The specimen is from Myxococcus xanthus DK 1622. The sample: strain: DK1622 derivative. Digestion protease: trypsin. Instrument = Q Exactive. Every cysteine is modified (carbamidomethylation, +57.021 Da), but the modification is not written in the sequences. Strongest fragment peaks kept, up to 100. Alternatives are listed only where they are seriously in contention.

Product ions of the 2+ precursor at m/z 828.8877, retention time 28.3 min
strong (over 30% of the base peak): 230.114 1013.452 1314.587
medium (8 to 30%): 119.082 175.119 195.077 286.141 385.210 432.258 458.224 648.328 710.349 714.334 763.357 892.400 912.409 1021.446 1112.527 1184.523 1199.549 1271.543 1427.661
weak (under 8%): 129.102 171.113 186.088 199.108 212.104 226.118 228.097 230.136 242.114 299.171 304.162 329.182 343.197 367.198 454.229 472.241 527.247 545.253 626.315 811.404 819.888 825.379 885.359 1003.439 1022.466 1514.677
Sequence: TQIDSVTSDYDREK (confidence 0.99)
PTMs: none; Theoretical neutral mass: 1655.7639 Da; Precursor error: -1.8 ppm; Bonds covered: 9 of 13; From protein: Chaperonin GroEL 1 (groEL1, Q1D3Y5); Location: 351-364; Organism: Myxococcus xanthus; Neutral mass: 1655.761 Da
Assignments: y1-H2O = 129.102, b2-H2O = 212.104, b2 = 230.114, b3 = 343.197, y3 = 432.258, b4 = 458.224, b5-H2O = 527.247, b5 = 545.253, b6-H2O = 626.315, y5 = 710.349, y12(2+) = 714.334, p-H2O(2+) = 819.888, y6 = 825.379, y7 = 912.409, y8 = 1013.452, y9 = 1112.527, y10 = 1199.549, y11 = 1314.587, y12 = 1427.661